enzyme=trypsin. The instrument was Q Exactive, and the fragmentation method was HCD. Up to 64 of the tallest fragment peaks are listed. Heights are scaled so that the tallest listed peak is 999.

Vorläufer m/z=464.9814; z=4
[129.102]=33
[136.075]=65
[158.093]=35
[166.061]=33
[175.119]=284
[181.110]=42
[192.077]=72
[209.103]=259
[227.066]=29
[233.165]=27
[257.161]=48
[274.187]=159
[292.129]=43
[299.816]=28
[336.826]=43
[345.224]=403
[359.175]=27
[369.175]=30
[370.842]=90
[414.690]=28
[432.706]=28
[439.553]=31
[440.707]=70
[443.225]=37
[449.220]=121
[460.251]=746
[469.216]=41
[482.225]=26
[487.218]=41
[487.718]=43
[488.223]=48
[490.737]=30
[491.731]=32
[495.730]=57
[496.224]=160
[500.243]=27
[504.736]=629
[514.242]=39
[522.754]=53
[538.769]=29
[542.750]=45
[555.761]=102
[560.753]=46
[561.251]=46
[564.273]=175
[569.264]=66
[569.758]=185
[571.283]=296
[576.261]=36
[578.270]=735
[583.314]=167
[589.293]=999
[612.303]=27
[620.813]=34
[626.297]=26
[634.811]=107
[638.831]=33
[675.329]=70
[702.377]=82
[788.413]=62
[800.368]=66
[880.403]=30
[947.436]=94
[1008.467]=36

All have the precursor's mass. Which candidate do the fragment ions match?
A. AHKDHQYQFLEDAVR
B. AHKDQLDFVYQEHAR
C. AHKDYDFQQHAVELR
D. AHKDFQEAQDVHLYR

A, peptide AHKDHQYQFLEDAVR. In terms of matched b and y ions, the counts are 14 for A, 3 for B, 2 for C and 2 for D.

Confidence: 99%
Peak assignments:
- imm(Y), 136.08
- y1-17, 158.09
- y1, 175.12
- a2, 181.11
- b2, 209.10
- y2-17, 257.16
- y2, 274.19
- QY internal, 292.13
- b8(3+), 336.83
- y3, 345.22
- b6(2+), 359.18
- b7(2+), 440.71
- y4-17, 443.23
- y4, 460.25
- b8-18(2+), 495.73
- b8-17(2+), 496.22
- b8(2+), 504.74
- b9-18(2+), 569.26
- b9-17(2+), 569.76
- b9(2+), 578.27
- b10-17(2+), 626.30
- b10(2+), 634.81
- y6, 702.38
- b7, 880.40
- b8, 1008.47